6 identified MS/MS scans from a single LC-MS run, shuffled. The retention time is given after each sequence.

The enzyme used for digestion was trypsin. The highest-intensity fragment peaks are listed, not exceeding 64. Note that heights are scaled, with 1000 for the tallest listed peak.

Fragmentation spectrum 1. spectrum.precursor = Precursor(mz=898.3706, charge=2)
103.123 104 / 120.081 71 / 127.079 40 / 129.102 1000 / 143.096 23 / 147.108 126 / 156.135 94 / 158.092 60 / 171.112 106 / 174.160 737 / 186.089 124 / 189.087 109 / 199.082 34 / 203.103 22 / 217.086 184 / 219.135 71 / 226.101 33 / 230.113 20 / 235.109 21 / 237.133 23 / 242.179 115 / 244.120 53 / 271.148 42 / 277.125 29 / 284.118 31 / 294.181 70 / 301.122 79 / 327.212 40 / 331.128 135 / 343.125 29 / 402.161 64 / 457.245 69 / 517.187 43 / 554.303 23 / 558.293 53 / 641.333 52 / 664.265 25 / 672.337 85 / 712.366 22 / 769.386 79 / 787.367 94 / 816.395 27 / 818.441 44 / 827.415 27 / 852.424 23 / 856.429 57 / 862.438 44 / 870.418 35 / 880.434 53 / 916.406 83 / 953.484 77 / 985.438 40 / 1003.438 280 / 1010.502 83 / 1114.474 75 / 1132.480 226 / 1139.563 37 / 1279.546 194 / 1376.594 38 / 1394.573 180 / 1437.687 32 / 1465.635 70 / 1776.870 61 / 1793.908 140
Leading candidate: SENADFESEDNTYFK
Chance of being right: 0.99
Ion assignments: F immonium 120.081, y1-H2O 129.102, a2 189.087, b2 217.086, y2 294.181, b3 331.128, b4 402.161, y3 457.245, b5 517.187, y4 558.293, b6 664.265, y5 672.337, y6 787.367, y7 916.406, y8-H2O 985.438, y8 1003.438, y9-H2O 1114.474, y9 1132.480, y10 1279.546, y11 1394.573, y12 1465.635
tR = 26.2 min

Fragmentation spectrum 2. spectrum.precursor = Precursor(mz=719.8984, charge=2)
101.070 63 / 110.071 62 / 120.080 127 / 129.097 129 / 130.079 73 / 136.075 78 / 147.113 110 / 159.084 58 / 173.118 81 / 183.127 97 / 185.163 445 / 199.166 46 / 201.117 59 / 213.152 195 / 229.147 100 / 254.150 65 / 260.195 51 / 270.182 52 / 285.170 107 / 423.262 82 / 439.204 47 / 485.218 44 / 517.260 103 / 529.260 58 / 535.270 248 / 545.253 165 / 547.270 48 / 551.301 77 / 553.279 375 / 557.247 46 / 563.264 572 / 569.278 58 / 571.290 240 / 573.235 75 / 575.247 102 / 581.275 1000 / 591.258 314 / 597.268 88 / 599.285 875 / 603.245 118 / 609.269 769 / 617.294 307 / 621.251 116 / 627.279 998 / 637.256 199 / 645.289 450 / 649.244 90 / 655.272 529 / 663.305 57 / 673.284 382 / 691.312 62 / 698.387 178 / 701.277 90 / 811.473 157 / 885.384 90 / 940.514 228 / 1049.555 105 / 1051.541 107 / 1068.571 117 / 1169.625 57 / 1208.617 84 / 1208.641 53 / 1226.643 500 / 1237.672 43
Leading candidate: VLGTQELFQYLK
Chance of being right: 0.99
Ion assignments: Q immonium 101.070, F immonium 120.080, Y immonium 136.075, y1 147.113, a2 185.163, y2 260.195, b3 270.182, y3 423.262, y5 698.387, y6 811.473, y7 940.514, y8-NH3 1051.541, y8 1068.571, y9 1169.625, y10-H2O 1208.641, y10 1226.643
tR = 59.8 min

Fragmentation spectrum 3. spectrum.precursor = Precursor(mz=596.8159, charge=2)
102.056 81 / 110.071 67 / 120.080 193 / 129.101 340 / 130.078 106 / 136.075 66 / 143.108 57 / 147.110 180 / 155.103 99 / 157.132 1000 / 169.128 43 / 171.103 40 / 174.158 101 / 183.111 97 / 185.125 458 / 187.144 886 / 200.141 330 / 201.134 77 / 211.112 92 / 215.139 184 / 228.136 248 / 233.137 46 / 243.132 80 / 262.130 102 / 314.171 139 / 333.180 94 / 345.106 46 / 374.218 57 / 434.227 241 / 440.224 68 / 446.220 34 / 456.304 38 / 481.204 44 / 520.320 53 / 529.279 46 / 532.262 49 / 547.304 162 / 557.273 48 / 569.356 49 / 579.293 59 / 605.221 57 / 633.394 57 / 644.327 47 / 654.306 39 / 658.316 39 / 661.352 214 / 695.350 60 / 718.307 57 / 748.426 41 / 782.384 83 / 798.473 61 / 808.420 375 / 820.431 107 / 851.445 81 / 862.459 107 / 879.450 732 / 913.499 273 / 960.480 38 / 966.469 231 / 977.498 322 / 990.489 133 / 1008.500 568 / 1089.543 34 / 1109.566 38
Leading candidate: ALEAFNLTADK
Chance of being right: 0.99
Ion assignments: E immonium 102.056, F immonium 120.080, y1-H2O 129.101, y1 147.110, a2 157.132, b2 185.125, internal LT-CO 187.144, internal NL-CO 200.141, internal LT 215.139, internal NL 228.136, internal LE 243.132, b3 314.171, y3 333.180, y4 434.227, y8^2+ 440.224, y5 547.304, y6-NH3 644.327, y6 661.352, y7 808.420, y8 879.450, y9-H2O 990.489, y9 1008.500
tR = 36.7 min

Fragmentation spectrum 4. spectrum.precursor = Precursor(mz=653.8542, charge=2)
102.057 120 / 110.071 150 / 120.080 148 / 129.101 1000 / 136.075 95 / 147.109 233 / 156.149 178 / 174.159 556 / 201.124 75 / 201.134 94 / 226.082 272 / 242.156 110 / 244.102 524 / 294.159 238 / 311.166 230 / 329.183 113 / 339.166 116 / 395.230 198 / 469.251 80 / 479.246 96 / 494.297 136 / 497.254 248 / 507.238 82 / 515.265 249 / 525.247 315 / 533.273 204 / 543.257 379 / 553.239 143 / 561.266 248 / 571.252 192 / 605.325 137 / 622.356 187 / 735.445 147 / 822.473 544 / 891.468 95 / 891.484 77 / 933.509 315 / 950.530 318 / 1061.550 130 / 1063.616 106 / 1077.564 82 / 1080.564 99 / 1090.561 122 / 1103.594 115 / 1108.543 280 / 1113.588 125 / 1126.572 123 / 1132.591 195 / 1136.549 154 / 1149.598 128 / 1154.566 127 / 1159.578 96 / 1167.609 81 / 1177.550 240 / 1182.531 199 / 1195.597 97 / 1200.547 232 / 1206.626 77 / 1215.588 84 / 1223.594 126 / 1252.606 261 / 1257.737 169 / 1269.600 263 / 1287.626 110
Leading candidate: ENIQSIQVTFK
Chance of being right: 0.99
Ion assignments: a1 102.057, F immonium 120.080, y1-H2O 129.101, b2-H2O 226.082, a3 329.183, b3-H2O 339.166, y3 395.230, y4 494.297, y5-NH3 605.325, y5 622.356, y6 735.445, y7 822.473, y8-NH3 933.509, y8 950.530, y9 1063.616
tR = 35.1 min

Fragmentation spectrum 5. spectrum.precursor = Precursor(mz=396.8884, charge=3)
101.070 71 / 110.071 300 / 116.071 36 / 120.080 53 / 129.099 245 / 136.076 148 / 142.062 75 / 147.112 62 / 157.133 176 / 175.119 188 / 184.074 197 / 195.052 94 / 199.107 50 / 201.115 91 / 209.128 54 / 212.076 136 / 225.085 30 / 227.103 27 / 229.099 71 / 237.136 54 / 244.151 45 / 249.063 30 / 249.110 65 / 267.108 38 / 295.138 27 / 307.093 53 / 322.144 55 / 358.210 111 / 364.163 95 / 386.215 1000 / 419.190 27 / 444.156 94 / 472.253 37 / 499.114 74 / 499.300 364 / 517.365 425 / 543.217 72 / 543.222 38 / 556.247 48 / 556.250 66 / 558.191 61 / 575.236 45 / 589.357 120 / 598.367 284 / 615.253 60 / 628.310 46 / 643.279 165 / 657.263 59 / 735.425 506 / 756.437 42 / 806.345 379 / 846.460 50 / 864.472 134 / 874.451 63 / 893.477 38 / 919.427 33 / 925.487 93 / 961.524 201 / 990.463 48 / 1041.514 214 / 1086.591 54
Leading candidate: NLPEHVLPNR
Chance of being right: 0.99
Ion assignments: H immonium 110.071, y1 175.119, internal PE-CO 199.107, internal PE 227.103, internal HV 237.136, internal EH 267.108, internal PEH 364.163, y3 386.215, y4 499.300, y5 598.367, y6 735.425, y7-H2O 846.460, y7 864.472, y8 961.524
tR = 6.0 min

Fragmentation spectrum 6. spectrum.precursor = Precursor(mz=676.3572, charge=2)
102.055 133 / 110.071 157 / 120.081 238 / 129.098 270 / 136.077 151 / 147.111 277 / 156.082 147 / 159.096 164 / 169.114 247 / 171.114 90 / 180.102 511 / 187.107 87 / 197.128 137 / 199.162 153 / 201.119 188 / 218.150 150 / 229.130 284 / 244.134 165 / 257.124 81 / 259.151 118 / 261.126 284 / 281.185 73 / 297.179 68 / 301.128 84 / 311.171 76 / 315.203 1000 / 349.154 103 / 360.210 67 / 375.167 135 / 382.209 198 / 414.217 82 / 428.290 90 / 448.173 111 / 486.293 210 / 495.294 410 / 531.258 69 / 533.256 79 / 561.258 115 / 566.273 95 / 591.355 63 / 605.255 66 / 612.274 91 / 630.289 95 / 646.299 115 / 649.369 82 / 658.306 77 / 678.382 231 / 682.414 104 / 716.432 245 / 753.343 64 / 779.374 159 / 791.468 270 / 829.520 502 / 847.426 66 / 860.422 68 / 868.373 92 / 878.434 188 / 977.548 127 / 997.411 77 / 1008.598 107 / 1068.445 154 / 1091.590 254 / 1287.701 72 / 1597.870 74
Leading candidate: IM[+15.9949]NWLSYIPAK
Chance of being right: 0.99
Ion assignments: Y immonium 136.077, y1 147.111, b2-CH4SO 197.128, y2 218.150, b2 261.126, b3-CH4SO 311.171, y3 315.203, b3 375.167, internal NWL 414.217, y4 428.290, a4 533.256, b4 561.258, y5 591.355, y6 678.382, y7 791.468, y8 977.548, y9 1091.590
tR = 53.4 min